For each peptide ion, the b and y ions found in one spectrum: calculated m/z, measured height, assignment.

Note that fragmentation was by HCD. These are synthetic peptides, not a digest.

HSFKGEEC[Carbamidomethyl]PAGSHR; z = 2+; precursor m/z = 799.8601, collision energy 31
  175.119 <200> [y(1)]
  225.098 <870> [b(2)]
  372.167 <230> [b(3)]
  500.262 <170> [b(4)]
  557.283 <110> [b(5)]
  614.280 <280> [y(11)²⁺]
  624.321 <300> [y(6)]
  687.815 <380> [y(12)²⁺]
  731.331 <520> [y(13)²⁺]
  784.352 <250> [y(7)]
  815.368 <90> [b(7)]
  913.394 <230> [y(8)]
  975.399 <90> [b(8)]
  1099.458 <1000> [y(10)]
  1227.553 <370> [y(11)]
  1374.622 <530> [y(12)]
  1424.601 <140> [b(13)]
  1461.654 <160> [y(13)]

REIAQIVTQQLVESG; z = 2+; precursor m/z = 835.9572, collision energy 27
  163.071 <60> [y(2)]
  286.151 <20> [b(2)]
  292.114 <130> [y(3)]
  391.182 <60> [y(4)]
  399.235 <70> [b(3)]
  405.745 <150> [b(7)²⁺]
  456.269 <100> [b(8)²⁺]
  470.272 <110> [b(4)]
  520.298 <90> [b(9)²⁺]
  584.328 <1000> [b(10)²⁺]
  598.331 <240> [b(5)]
  632.325 <60> [y(6)]
  640.870 <870> [b(11)²⁺]
  690.404 <120> [b(12)²⁺]
  711.415 <330> [b(6)]
  754.925 <70> [b(13)²⁺]
  760.384 <240> [y(7)]
  798.441 <50> [b(14)²⁺]
  810.483 <850> [b(7)]
  861.431 <40> [y(8)]
  911.531 <250> [b(8)]
  1039.589 <260> [b(9)]
  1167.648 <390> [b(10)]
  1280.732 <340> [b(11)]
  1379.801 <290> [b(12)]

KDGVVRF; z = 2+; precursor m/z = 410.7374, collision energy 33
  166.086 <290> [y(1)]
  244.129 <60> [b(2)]
  322.187 <30> [y(2)]
  328.198 <20> [b(6)²⁺]
  421.256 <70> [y(3)]
  520.324 <30> [y(4)]
  577.346 <700> [y(5)]
  692.373 <1000> [y(6)]

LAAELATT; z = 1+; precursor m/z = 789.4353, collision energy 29
  120.066 <80> [y(1)]
  185.128 <170> [b(2)]
  221.113 <200> [y(2)]
  256.166 <210> [b(3)]
  385.208 <1000> [b(4)]
  405.234 <120> [y(4)]
  498.292 <830> [b(5)]
  534.277 <80> [y(5)]
  569.329 <990> [b(6)]
  670.377 <560> [b(7)]

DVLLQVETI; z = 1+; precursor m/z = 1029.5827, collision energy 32
  132.102 <20> [y(1)]
  215.103 <540> [b(2)]
  233.150 <50> [y(2)]
  328.187 <1000> [b(3)]
  441.271 <280> [b(4)]
  569.329 <120> [b(5)]
  589.319 <10> [y(5)]
  668.398 <90> [b(6)]

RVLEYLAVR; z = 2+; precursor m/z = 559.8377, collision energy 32
  175.119 <1000> [y(1)]
  256.177 <50> [b(2)]
  274.187 <40> [y(2)]
  345.224 <100> [y(3)]
  369.261 <50> [b(3)]
  387.729 <60> [b(6)²⁺]
  423.248 <80> [b(7)²⁺]
  498.303 <320> [b(4)]
  621.372 <450> [y(5)]
  661.367 <470> [b(5)]
  750.414 <220> [y(6)]
  774.451 <420> [b(6)]
  845.488 <850> [b(7)]
  863.499 <570> [y(7)]
  944.556 <460> [b(8)]
  962.567 <580> [y(8)]

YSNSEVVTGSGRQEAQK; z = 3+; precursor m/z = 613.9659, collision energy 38
  147.113 <210> [y(1)]
  251.103 <230> [b(2)]
  275.171 <70> [y(2)]
  346.208 <120> [y(3)]
  365.146 <30> [b(3)]
  452.178 <20> [b(4)]
  452.236 <30> [y(8)²⁺]
  475.251 <40> [y(4)]
  480.746 <90> [y(9)²⁺]
  531.270 <350> [y(10)²⁺]
  580.805 <330> [y(11)²⁺]
  603.310 <10> [y(5)]
  630.339 <180> [y(12)²⁺]
  694.860 <100> [y(13)²⁺]
  738.376 <110> [y(14)²⁺]
  759.411 <10> [y(6)]
  795.398 <50> [y(15)²⁺]
  816.432 <100> [y(7)]
  838.914 <70> [y(16)²⁺]
  903.464 <140> [y(8)]
  960.486 <560> [y(9)]
  1061.533 <1000> [y(10)]
  1160.602 <520> [y(11)]
  1259.670 <160> [y(12)]
  1388.713 <10> [y(13)]
  1475.745 <10> [y(14)]

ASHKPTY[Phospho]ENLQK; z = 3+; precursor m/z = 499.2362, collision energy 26
  147.113 <377> [y(1)]
  159.076 <246> [b(2)]
  275.171 <82> [y(2)]
  296.135 <98> [b(3)]
  388.255 <16> [y(3)]
  424.230 <82> [b(4)]
  433.184 <98> [b(7)²⁺]
  488.213 <33> [y(7)²⁺]
  497.705 <98> [b(8)²⁺]
  502.298 <82> [y(4)]
  536.739 <197> [y(8)²⁺]
  554.727 <443> [b(9)²⁺]
  600.787 <295> [y(9)²⁺]
  611.269 <328> [b(10)²⁺]
  631.341 <115> [y(5)]
  669.316 <1000> [y(10)²⁺]
  675.298 <164> [b(11)²⁺]
  712.832 <279> [y(11)²⁺]
  874.371 <33> [y(6)]
  994.403 <33> [b(8)]
  1072.471 <230> [y(8)]
  1108.446 <33> [b(9)]
  1221.530 <33> [b(10)]

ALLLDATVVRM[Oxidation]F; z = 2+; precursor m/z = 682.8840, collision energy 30
  185.128 <710> [b(2)]
  298.213 <880> [b(3)]
  313.122 <60> [y(2)]
  411.297 <70> [b(4)]
  469.223 <210> [y(3)]
  526.324 <50> [b(5)]
  568.291 <340> [y(4)]
  597.361 <50> [b(6)]
  667.360 <220> [y(5)]
  768.407 <400> [y(6)]
  839.444 <460> [y(7)]
  954.471 <1000> [y(8)]
  1052.646 <50> [b(10)]
  1067.555 <590> [y(9)]
  1180.639 <190> [y(10)]